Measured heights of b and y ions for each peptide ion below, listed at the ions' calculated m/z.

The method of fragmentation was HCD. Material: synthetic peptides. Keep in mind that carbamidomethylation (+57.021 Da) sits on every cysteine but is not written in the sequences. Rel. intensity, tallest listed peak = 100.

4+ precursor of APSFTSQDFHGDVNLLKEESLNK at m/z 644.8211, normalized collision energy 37
147.113 58 y1
169.097 66 b2
256.129 28 b3
261.156 78 y2
374.240 13 y3
403.198 7 b4
424.230 22 y7(2+)
461.272 48 y4
480.772 8 y8(2+)
532.618 12 y14(3+)
581.641 9 y15(3+)
590.314 36 y5
643.869 7 y11(2+)
645.773 11 b12(2+)
691.680 15 y18(3+)
695.307 7 b13(2+)
719.357 100 y6
725.362 18 y19(3+)
729.894 32 y13(2+)
752.329 14 b14(2+)
774.385 5 y20(3+)
798.423 38 y14(2+)
803.396 11 y21(3+)
834.363 9 b8
847.452 100 y7
865.413 6 b16(2+)
871.957 17 y15(2+)
929.471 14 y16(2+)
960.536 39 y8
993.500 11 y17(2+)
1037.016 19 y18(2+)
1073.620 8 y9
1087.540 25 y19(2+)
1187.663 11 y10
1286.731 9 y11
1458.780 17 y13

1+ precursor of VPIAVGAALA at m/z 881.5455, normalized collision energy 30
197.128 11 b2
310.213 11 b3
381.250 100 b4
480.318 29 b5
501.303 9 y6
537.340 10 b6
608.377 29 b7
679.414 36 b8
792.498 9 b9

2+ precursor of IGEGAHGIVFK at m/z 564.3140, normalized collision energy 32
147.113 32 y1
171.113 20 b2
294.181 41 y2
300.155 5 b3
350.711 11 y6(2+)
357.177 3 b4
368.193 1 b8(2+)
386.229 3 y7(2+)
393.250 14 y3
414.740 28 y8(2+)
428.214 2 b5
479.261 18 y9(2+)
506.334 3 y4
507.772 100 y10(2+)
563.355 30 y5
565.273 15 b6
622.294 21 b7
700.414 32 y6
735.378 21 b8
771.451 8 y7
828.473 31 y8
834.447 34 b9
957.515 13 y9
981.515 13 b10
1014.537 47 y10

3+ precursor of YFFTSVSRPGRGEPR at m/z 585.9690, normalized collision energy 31
175.119 11 y1
272.172 100 y2
311.139 29 b2
384.709 6 y7(2+)
401.214 2 y3
458.207 3 b3
506.276 3 y9(2+)
555.810 4 y10(2+)
599.326 14 y11(2+)
649.850 30 y12(2+)
678.346 3 b12(2+)
723.384 61 y13(2+)
742.868 80 b13(2+)
768.411 2 y7
791.394 2 b14(2+)
796.918 17 y14(2+)
988.489 2 b8

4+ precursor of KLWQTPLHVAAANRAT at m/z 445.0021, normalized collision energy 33
120.066 31 y1
191.103 3 y2
214.636 2 b3(2+)
231.127 1 y4(2+)
242.186 21 b2
266.646 3 y5(2+)
278.666 6 b4(2+)
302.164 2 y6(2+)
329.190 4 b5(2+)
337.683 3 y7(2+)
347.204 19 y3
374.212 5 y11(3+)
392.229 2 b10(3+)
428.266 19 b3
455.746 71 y9(2+)
461.247 92 y4
502.787 36 b8(2+)
512.288 12 y10(2+)
529.635 2 b14(3+)
532.284 63 y5
552.322 19 b9(2+)
553.314 5 b15(3+)
556.324 19 b4
560.815 50 y11(2+)
587.840 16 b10(2+)
603.321 66 y6
611.339 11 y12(2+)
623.359 7 b11(2+)
674.358 100 y7
675.368 31 y13(2+)
773.426 46 y8
867.509 9 b7
910.485 11 y9
1023.569 3 y10

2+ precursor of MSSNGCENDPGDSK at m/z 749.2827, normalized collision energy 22
147.113 2 y1
219.080 6 b2
234.145 23 y2
306.112 2 b3
349.172 2 y3
420.155 6 b4
477.176 2 b5
503.246 100 y5
596.730 3 y11(2+)
618.273 12 y6
637.207 2 b6
640.246 31 y12(2+)
683.762 10 y13(2+)
732.316 13 y7
766.249 6 b7
861.358 12 y8
880.292 6 b8
995.319 65 b9
1021.389 13 y9
1078.411 21 y10
1192.453 7 y11
1264.421 17 b12
1279.486 6 y12
1351.453 2 b13

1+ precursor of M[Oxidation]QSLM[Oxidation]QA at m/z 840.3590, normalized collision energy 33
218.114 19 y2
276.101 100 b2
363.133 43 b3
365.149 56 y3
476.217 28 b4
478.233 12 y4
565.265 6 y5
623.253 16 b5
751.311 5 b6

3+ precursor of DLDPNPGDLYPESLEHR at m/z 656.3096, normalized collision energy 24
175.119 2 y1
229.118 23 b2
312.178 2 y2
344.145 20 b3
434.220 17 y7(2+)
441.220 1 y3
515.751 2 y8(2+)
555.241 1 b5
572.293 1 y9(2+)
641.337 3 y5
658.318 2 y11(2+)
706.844 57 y12(2+)
709.315 2 b7
770.379 2 y6
812.392 100 y14(2+)
824.342 1 b8
867.432 23 y7
869.905 36 y15(2+)
937.426 2 b9
1030.495 5 y8
1143.579 3 y9
1412.680 5 y12

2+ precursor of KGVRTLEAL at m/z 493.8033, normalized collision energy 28
132.102 38 y1
186.124 1 b2
203.139 37 y2
285.192 2 b3
328.216 4 b6(2+)
332.182 3 y3
392.737 52 b7(2+)
428.256 100 b8(2+)
441.293 2 b4
542.341 2 b5
655.425 13 b6
702.414 6 y6
784.468 52 b7
801.483 9 y7
855.505 47 b8
858.504 83 y8

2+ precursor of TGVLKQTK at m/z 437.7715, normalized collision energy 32
147.113 100 y1
159.076 38 b2
248.160 12 y2
258.145 57 b3
309.203 13 y5(2+)
358.737 14 y6(2+)
371.229 3 b4
376.219 23 y3
387.248 33 y7(2+)
504.314 44 y4
617.398 79 y5
627.382 10 b6
716.466 17 y6
773.488 19 y7